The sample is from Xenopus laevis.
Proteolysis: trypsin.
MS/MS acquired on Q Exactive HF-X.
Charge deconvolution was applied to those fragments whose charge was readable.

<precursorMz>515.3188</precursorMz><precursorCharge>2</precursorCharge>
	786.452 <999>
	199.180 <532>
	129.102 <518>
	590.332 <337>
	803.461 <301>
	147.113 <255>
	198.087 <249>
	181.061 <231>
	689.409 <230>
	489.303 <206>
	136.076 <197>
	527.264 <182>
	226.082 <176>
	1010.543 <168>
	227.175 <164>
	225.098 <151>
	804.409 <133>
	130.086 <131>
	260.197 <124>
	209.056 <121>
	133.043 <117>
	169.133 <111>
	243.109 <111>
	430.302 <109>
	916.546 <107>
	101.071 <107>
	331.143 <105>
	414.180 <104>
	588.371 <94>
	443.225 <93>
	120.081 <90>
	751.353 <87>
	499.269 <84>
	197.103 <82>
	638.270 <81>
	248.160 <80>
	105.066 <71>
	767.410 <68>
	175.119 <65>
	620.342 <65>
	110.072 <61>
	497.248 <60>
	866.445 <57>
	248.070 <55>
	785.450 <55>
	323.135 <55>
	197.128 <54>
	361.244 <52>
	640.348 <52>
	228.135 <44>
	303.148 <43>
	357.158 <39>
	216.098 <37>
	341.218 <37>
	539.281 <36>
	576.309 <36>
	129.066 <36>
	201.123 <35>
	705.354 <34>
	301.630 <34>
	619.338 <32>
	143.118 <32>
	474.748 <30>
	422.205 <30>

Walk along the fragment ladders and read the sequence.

The precursor appears at m/z 515.3188 with charge 2+; its neutral mass is 1028.623 Da.

y series, read from the C-terminus, beginning at water plus a proton (19.018):
y1 147.113: +128.095 = K
y2 248.160: +101.047 = T
y3 361.244: +113.084 = L/I
y ion 489.303: +128.059 = a mass that would fit Q, or A + G
y ion 588.371: +99.068 = V
y ion 803.461: +215.090 = a mass that would fit N + T, or Q + S
y ion 916.546: +113.085 = L/I
From the end of the y ladder to the whole peptide (MH+): 113.08 = L/I

b series (read from the N-terminus; start 1.007, a proton):
b2 227.175: +226.168 = tentatively L/I + L/I
b3 341.218: +114.043 = N

From b 341.218, y 588.371 and the neutral mass: 101.05 = T

That gives LLNTV<gap 128.059>LTK; these steps do not settle the rest. L = Leu or Ile.

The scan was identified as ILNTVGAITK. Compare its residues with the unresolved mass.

- GA: calculated 128.059, observed 128.059
Total: 1028.623 Da calculated, 1028.623 Da from the precursor.

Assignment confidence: high
Annotation: {"a(2)": 199.180, "y(1)-H2O": 129.102, "y(8)": 803.461, "y(1)": 147.113, "y(5)": 489.303, "b(2)": 227.175, "y(1)-NH3": 130.086, "y(9)": 916.546, "y(6)": 588.371, "y(2)": 248.160, "y(8)-H2O": 785.450, "y(3)": 361.244, "VGA internal": 228.135, "b(3)": 341.218}